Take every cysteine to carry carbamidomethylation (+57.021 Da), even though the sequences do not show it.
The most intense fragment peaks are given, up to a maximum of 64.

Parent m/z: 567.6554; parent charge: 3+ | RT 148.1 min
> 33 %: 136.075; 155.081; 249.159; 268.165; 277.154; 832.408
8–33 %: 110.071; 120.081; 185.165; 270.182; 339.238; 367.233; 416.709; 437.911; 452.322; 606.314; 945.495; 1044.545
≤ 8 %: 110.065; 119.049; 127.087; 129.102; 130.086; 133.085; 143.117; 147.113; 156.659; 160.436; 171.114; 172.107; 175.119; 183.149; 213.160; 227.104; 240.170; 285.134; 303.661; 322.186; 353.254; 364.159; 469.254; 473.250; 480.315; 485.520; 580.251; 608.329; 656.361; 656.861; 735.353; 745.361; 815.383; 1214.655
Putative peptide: YLLPGLVLPEHFFR
How sure: 0.99
Modifications: none; Chemical formula: C85H125N19O18; Error: -0.4 ppm; Intensity explained: 86%; Protein match: non-specific serine/threonine protein kinase (DASC09_000260, A0AAV5QDR3); Residues: 830-843; Stretches of unproven order: Y1-L2, G5-V7
Fragment ions: imm H 110.071, imm F 120.081, internal-PG-CO 127.087, imm Y 136.075, internal-GL-CO 143.117, internal-PG 155.081, internal-GL 171.114, y1 175.119, internal-LV-CO 185.165, internal-LV 213.160, internal-PE 227.104, a2 249.159, internal-LPG 268.165, internal-GLV 270.182, b2 277.154, internal-HF 285.134, y4(2+) 303.661, y2 322.186, internal-PEH 364.159, internal-PGLV 367.233, y6(2+) 416.709, y11(3+) 437.911, y3 469.254, y7(2+) 473.250, internal-PGLVL 480.315, y4 606.314, y11(2+) 656.361, y11(2+)+i 656.861, y5 735.353, y6-NH3 815.383, y6 832.408, y7 945.495, y10 1214.655

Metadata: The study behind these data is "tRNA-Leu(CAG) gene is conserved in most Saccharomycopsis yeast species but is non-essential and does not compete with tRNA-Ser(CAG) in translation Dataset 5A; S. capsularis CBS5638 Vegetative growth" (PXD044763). Organism(s): Saccharomycopsis capsularis. Sample details: strain: CBS5638; material: cells; time: 3 days (vegetative growth); medium: YPD agar. Proteolysis: trypsin. Instrument: Q Exactive (fragmentation by HCD).